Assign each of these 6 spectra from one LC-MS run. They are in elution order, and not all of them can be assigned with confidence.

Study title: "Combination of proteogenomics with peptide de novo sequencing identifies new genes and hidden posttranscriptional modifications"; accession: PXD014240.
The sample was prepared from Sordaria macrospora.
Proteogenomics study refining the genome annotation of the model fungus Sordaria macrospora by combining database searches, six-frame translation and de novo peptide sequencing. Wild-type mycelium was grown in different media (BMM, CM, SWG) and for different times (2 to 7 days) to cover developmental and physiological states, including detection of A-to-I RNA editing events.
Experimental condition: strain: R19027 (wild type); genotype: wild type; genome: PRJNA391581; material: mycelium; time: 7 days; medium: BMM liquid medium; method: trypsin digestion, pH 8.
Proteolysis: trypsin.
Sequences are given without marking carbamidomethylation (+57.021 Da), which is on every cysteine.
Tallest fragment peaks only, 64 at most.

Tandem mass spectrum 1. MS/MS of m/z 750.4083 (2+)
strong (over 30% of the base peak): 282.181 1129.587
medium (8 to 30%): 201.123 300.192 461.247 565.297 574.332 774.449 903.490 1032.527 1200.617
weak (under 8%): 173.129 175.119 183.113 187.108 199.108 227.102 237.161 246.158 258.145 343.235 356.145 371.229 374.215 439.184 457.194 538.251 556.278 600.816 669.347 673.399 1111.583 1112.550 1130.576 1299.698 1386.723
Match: ISVAPEETVLSQAR (high)
PTMs: none
Protein: Amidase domain-containing protein (SMACR_07005, A0A8S8ZT19)
Cleavage: one end was not made by the enzyme
Identified fragments:
- a2, 173.129
- y1, 175.119
- b2-H2O, 183.113
- int(SV), 187.108
- int(PE-CO), 199.108
- b2, 201.123
- int(PE), 227.102
- y2, 246.158
- int(SVA), 258.145
- b3-H2O, 282.181
- b3, 300.192
- a4, 343.235
- int(PEE), 356.145
- b4, 371.229
- y3, 374.215
- int(PEET), 457.194
- y4, 461.247
- y10++, 565.297
- y5, 574.332
- y11++, 600.816
- int(PEETVL), 669.347
- y6, 673.399
- y7, 774.449
- y8, 903.490
- y9, 1032.527
- y10-H2O, 1111.583
- y10-NH3, 1112.550
- y10, 1129.587
- y11, 1200.617
- y12, 1299.698
- y13, 1386.723

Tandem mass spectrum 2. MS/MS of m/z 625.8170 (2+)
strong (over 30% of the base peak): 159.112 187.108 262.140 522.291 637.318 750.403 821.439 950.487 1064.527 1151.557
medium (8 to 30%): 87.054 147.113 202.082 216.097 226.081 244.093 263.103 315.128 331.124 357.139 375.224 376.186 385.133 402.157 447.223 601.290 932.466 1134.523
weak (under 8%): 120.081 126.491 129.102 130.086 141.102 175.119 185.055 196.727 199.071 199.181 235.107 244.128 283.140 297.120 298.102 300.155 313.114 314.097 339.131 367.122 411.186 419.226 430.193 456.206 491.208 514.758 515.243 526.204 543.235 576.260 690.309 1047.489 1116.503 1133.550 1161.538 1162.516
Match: VSNEAIDFLDK (high)
PTMs: none
Protein: Casein kinase II subunit alpha (SMACR_02854, A0A8S8ZX55)
Cleavage: one end was not made by the enzyme
Identified fragments:
- imm. N, 87.054
- imm. F, 120.081
- y1-H2O, 129.102
- y1-NH3, 130.086
- y1, 147.113
- a2, 159.112
- b2, 187.108
- int(SN), 202.082
- int(NE-CO), 216.097
- int(NE-H2O), 226.081
- int(DF-CO), 235.107
- int(NE), 244.093
- y2-H2O, 244.128
- y2, 262.140
- int(DF), 263.103
- b3-H2O, 283.140
- int(NEA-H2O), 297.120
- int(AID), 300.155
- int(SNE-H2O), 313.114
- int(NEA), 315.128
- int(SNE), 331.124
- y3, 375.224
- int(IDF), 376.186
- b4, 430.193
- int(AIDF), 447.223
- y4, 522.291
- y5, 637.318
- y6, 750.403
- y7, 821.439
- y8-H2O, 932.466
- y8, 950.487
- y9-NH3, 1047.489
- y9, 1064.527
- y10-H2O, 1133.550
- y10-NH3, 1134.523
- y10, 1151.557

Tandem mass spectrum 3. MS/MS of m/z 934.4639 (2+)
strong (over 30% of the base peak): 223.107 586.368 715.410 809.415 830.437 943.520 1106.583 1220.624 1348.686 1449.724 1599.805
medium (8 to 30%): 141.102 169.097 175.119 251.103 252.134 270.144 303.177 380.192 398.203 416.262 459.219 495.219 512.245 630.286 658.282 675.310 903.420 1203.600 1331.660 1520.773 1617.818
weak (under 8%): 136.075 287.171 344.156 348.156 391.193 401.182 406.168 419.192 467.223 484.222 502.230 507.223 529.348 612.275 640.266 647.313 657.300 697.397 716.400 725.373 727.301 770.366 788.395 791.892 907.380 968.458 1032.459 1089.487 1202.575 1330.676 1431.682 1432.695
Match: SYPATQNYIDEGILQR (high)
PTMs: none
Protein: Phosphotransferase (SMACR_05818, A0A8S8ZJH6)
Cleavage: one end was not made by the enzyme
Identified fragments:
- imm. Y, 136.075
- int(PA-CO), 141.102
- int(PA), 169.097
- y1, 175.119
- a2, 223.107
- b2, 251.103
- int(PAT-H2O), 252.134
- int(PAT), 270.144
- y2, 303.177
- int(TQN), 344.156
- b3, 348.156
- int(PATQ), 398.203
- b4-H2O, 401.182
- y3, 416.262
- b4, 419.192
- b5-H2O, 502.230
- int(TQNY), 507.223
- int(PATQN), 512.245
- y4, 529.348
- y5, 586.368
- b6-H2O, 630.286
- int(PATQNY), 675.310
- y6-H2O, 697.397
- y6, 715.410
- y12++, 725.373
- y14++, 809.415
- y7, 830.437
- y8, 943.520
- y9, 1106.583
- y10-NH3, 1203.600
- y10, 1220.624
- y11-H2O, 1330.676
- y11-NH3, 1331.660
- y11, 1348.686
- y12-NH3, 1432.695
- y12, 1449.724
- y13, 1520.773
- y14-H2O, 1599.805
- y14, 1617.818

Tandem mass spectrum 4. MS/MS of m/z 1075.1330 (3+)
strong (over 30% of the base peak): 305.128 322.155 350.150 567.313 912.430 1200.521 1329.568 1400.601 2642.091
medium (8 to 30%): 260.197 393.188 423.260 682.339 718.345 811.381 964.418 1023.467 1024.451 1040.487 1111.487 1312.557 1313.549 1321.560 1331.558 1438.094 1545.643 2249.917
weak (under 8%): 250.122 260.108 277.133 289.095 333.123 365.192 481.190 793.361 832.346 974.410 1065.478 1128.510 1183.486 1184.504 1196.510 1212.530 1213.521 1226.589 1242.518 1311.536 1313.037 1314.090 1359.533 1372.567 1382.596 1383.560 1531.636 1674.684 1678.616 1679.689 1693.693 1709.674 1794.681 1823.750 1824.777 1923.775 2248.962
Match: WYMTPGTHPLDM(+15.99)DFIAECQTEDGSYLK with an M+2 precursor (high)
PTMs: oxidation on M12
Protein: Cyanovirin-N domain-containing protein (SMACR_12709, A0A8S8ZZI2)
Identified fragments:
- y2, 260.197
- int(CQ), 289.095
- a2, 322.155
- b2, 350.150
- int(PGTH), 393.188
- y3, 423.260
- b3, 481.190
- y5, 567.313
- y6, 682.339
- y7, 811.381
- y8, 912.430
- b8, 974.410
- y9-NH3, 1023.467
- y9, 1040.487
- y10-NH3, 1183.486
- y20-NH3++, 1184.504
- y10, 1200.521
- y11, 1329.568
- y12-H2O, 1382.596
- y12, 1400.601

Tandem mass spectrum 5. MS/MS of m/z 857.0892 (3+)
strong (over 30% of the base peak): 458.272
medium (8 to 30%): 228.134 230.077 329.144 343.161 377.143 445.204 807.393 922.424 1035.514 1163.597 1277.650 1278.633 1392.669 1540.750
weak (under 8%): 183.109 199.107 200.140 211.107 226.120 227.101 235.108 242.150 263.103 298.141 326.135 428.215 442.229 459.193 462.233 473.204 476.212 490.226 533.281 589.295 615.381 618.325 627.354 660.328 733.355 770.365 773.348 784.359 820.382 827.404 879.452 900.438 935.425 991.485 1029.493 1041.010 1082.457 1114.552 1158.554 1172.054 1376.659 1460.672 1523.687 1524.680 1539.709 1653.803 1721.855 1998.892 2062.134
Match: LNDFVNDVIFNN(+0.98)KLDFSDPSVR (medium) or LNDFVNDVIFN(+0.98)NKLDFSDPSVR (very low)
Protein: Carnitine O-acetyltransferase, mitochondrial (SMACR_01845, A0A8S9A5W8)
Identified fragments, assuming the first:
- a2, 200.140
- b2-NH3, 211.107
- b2, 228.134
- int(ND), 230.077
- int(FS), 235.108
- int(DF), 263.103
- b3-NH3, 326.135
- int(VND), 329.144
- b3, 343.161
- int(NDF), 377.143
- int(VNDV), 428.215
- int(NDVI), 442.229
- y4, 458.272
- a4, 462.233
- b4-NH3, 473.204
- int(NDFV), 476.212
- b4, 490.226
- b5, 589.295
- y6, 660.328
- y13++, 770.365
- y7, 807.393
- y8, 922.424
- y9, 1035.514
- y10, 1163.597
- y11, 1278.633
- y12, 1392.669

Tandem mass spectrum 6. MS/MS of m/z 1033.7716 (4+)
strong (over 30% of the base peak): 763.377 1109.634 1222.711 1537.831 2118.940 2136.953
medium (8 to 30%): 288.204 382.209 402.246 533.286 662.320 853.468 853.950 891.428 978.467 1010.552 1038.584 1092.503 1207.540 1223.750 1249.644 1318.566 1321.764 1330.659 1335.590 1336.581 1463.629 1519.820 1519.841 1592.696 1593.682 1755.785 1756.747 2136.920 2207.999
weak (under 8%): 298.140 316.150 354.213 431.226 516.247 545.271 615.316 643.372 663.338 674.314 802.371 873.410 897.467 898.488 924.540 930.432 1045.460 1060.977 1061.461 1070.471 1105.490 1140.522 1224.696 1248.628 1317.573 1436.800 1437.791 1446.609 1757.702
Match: VLSTGGKPIANAIVDTW(+15.99)LAAPNGLYEQQDNSQTEMNLR with an M+1 precursor (high)
PTMs: oxidation on W17
Protein: Uncharacterized protein (SMACR_00141, A0A8S8ZJ23)
Identified fragments:
- y2, 288.204
- int(VDT-H2O), 298.140
- int(VDT), 316.150
- int(PNGL), 382.209
- y3, 402.246
- y4, 533.286
- int(PNGLY), 545.271
- b7, 643.372
- y5, 662.320
- int(PNGLYE), 674.314
- y6, 763.377
- y7-H2O, 873.410
- y7, 891.428
- b10, 924.540
- y8, 978.467
- b11, 1038.584
- y9, 1092.503
- b12, 1109.634
- y10, 1207.540
- b13, 1222.711
- y11-H2O, 1317.573
- y11-NH3, 1318.566
- b14, 1321.764
- y11, 1335.590
- b15, 1436.800
- y12-NH3, 1446.609
- y12, 1463.629
- b16-H2O, 1519.841
- b16, 1537.831
- y13, 1592.696
- y14, 1755.785
- y18-H2O, 2118.940
- y18, 2136.953
- y19, 2207.999